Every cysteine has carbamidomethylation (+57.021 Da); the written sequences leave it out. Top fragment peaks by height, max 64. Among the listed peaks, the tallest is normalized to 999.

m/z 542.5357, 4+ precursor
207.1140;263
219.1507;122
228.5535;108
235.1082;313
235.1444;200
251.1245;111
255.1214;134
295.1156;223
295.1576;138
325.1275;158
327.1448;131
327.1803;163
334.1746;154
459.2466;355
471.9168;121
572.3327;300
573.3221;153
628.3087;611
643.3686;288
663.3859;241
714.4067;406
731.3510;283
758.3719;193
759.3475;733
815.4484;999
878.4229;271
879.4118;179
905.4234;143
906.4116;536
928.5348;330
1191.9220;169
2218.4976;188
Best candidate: ERIN[Deamidated]GGMFVYALTAAIFHR, probability 90%
Formula: C99H151N27O26S | Theoretical neutral mass: 2166.1044 Da | Precursor mass error: +4.3 ppm | Bond coverage: 9 of 18 | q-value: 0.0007 | Protein match: Basic juvenile hormone-suppressible protein 1 (LOC113509921, A0A6J1WF64) | Species: Galleria mellonella
Assignments:
mz,ion
459.2466,y_3
572.3327,y_4
643.3686,y_5
714.4067,y_6
815.4484,y_7
928.5348,y_8
628.3087,b_6
759.3475,b_7
906.4116,b_8
731.3510,a_7
878.4229,a_8
207.1140,internal YA-CO
235.1082,internal YA
334.1746,internal VYA

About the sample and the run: The sample originates from Galleria mellonella. The sample was digested using trypsin. Instrument = Q Exactive HF.